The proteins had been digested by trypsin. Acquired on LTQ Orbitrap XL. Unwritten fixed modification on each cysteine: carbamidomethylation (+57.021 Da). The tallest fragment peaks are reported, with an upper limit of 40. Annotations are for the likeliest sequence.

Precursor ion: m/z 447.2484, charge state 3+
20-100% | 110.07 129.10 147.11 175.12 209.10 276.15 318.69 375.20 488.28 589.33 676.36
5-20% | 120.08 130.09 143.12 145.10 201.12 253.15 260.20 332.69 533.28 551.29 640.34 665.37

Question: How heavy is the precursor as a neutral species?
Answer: 1338.723 Da = 3 × (m/z − 1.00728).

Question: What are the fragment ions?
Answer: 375.20: y(3); 589.33: y(5); 676.36: y(6); 488.28: y(4); 110.07: imm. H; 175.12: y(1); 276.15: b(5)(2+); 209.10: b(2); 551.29: b(5); 332.69: b(6)(2+); 533.28: b(5)-H2O; 201.12: int LS

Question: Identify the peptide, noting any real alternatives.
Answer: HAKVDLSTLAER [99%]

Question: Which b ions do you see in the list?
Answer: b2, b5 and b6.

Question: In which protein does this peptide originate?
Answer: UPF0250 protein PP_4802 (PP_4802, Q88DM3), residues 41 to 52.